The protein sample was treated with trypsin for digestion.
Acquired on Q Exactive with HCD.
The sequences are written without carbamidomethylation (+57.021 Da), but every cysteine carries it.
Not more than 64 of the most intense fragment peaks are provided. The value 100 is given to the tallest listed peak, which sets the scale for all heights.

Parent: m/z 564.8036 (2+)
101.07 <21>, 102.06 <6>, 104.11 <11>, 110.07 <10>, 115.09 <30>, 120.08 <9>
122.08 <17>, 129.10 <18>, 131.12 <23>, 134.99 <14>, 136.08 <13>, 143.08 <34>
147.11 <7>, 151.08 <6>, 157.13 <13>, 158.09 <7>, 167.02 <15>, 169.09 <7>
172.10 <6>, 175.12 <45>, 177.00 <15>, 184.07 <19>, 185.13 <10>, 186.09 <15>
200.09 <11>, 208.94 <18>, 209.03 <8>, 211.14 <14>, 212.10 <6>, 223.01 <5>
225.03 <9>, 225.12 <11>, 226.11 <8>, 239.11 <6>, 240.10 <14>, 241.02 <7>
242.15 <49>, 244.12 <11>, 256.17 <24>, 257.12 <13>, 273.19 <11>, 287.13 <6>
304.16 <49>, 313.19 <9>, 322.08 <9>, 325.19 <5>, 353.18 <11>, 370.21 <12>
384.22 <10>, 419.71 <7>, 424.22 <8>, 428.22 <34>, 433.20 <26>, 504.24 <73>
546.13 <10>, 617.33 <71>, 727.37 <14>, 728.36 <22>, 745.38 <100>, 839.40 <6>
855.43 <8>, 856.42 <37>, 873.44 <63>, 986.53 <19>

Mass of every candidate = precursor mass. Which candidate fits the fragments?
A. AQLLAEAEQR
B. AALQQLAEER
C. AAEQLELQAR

Final answer: B, AALQQLAEER.

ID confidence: 99%
Explained peaks:
imm. Q	101.07
imm. E	102.06
a2	115.09
b2	143.08
internal AL-CO	157.13
y1-NH3	158.09
y1	175.12
internal AL	185.13
internal LQ	242.15
b3	256.17
internal QQ	257.12
y2-NH3	287.13
y2	304.16
internal ALQ	313.19
internal LQQ	370.21
b4	384.22
y7-H2O++	428.22
y3	433.20
y4	504.24
y5	617.33
y6-H2O	727.37
y6-NH3	728.36
y6	745.38
y7-H2O	855.43
y7-NH3	856.42
y7	873.44
y8	986.53